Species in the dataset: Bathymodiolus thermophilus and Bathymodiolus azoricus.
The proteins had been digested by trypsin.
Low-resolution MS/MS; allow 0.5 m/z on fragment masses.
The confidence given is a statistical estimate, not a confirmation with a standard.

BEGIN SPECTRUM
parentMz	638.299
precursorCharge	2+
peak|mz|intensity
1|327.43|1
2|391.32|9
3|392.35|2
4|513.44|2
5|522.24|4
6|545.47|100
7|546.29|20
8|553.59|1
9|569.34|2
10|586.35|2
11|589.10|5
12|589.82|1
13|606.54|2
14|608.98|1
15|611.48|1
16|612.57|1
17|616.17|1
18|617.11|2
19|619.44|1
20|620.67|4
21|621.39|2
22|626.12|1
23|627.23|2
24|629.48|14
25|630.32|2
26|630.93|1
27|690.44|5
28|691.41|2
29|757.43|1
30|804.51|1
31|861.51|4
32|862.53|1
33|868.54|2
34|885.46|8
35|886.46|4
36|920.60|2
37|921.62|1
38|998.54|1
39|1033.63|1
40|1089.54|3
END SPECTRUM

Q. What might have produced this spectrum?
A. VSPMGNPAMPM[+15.9949]K, 98%

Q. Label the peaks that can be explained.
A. 391.32 is y3 | 392.35 is y3 13C | 522.24 is y4 | 545.47 is y10^2 | 569.34 is b6-17 | 586.35 is b6 | 589.10 is y11^2 | 629.48 is p-18^2 | 690.44 is y6 | 691.41 is y6 13C | 861.51 is y8 | 862.53 is y8 13C | 885.46 is b9 | 886.46 is b9 13C | 1089.54 is y10

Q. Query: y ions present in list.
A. y3, y4, y6, y8, y10 and y11.